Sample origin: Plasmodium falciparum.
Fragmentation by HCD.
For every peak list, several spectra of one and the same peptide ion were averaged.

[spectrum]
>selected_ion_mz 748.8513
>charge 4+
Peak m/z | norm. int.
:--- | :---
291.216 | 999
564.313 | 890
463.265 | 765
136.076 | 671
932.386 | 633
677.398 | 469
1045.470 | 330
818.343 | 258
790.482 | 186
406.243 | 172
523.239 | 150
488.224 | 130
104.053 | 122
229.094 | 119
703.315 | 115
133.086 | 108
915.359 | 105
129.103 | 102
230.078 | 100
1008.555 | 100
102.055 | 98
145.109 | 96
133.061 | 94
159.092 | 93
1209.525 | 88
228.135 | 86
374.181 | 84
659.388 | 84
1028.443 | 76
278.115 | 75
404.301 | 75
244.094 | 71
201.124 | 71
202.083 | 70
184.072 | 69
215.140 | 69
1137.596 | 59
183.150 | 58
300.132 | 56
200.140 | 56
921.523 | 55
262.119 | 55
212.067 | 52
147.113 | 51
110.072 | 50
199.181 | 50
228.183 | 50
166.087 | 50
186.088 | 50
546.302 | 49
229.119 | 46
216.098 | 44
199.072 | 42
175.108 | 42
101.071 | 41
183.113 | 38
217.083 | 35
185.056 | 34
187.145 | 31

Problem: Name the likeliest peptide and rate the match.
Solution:
  (+144.10)-NDNTNDNIYNSFNNAESMLLTGDK(+144.10) (confident)

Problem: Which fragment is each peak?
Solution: 102.055 imm(E), 104.053 imm(M), 136.076 imm(Y), 145.109 tag ion, 184.072 internal NS-H2O, 186.088 internal NA, 187.145 internal LT-CO, 199.072 internal ES-H2O, 200.140 internal NI-CO, 202.083 internal NS, 215.140 internal LT, 216.098 internal NT, 217.083 internal ES, 228.135 internal NI, 229.094 internal NN, 230.078 internal DN, 262.119 internal FN, 278.115 internal YN, 291.216 y_1, 300.132 internal NNA, 374.181 b_2, 406.243 y_2, 463.265 y_3, 488.224 b_3, 546.302 y_4-H2O, 564.313 y_4, 659.388 y_5-H2O, 677.398 y_5, 703.315 b_5, 790.482 y_6, 818.343 b_6, 915.359 b_7-NH3, 921.523 y_7, 932.386 b_7, 1008.555 y_8, 1028.443 b_8-NH3, 1045.470 b_8, 1137.596 y_9

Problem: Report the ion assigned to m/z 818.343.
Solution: m/z 818.343 is labelled b_6, which refers to the first 6 residues (NDNTND), charge 1+.